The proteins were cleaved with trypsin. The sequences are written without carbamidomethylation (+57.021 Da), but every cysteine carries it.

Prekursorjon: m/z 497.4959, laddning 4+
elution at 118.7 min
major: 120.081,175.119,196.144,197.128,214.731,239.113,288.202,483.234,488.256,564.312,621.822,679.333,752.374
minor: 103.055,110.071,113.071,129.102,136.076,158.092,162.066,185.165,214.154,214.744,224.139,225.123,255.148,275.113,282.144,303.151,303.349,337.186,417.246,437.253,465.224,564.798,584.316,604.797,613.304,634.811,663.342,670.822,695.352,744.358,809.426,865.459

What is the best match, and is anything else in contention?
HTPFFDNYRPQFYVR (confident)

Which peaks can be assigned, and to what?
110.071 -> immonium H | 120.081 -> immonium F | 136.076 -> immonium Y | 158.092 -> y1-NH3 | 175.119 -> y1 | 239.113 -> b2 | 437.253 -> y3 | 465.224 -> b4-H2O | 483.234 -> b4 | 564.798 -> y8²⁺ | 584.316 -> y4 | 613.304 -> y9-NH3²⁺ | 621.822 -> y9²⁺ | 670.822 -> y10-NH3²⁺ | 679.333 -> y10²⁺ | 695.352 -> y5-NH3 | 744.358 -> y11-NH3²⁺ | 809.426 -> y6
Likely interfering peptide: QLGMFELR (2+), giving 288.202 -> y2 | 417.246 -> y3 | 564.312 -> y4 | 752.374 -> y6 | 865.459 -> y7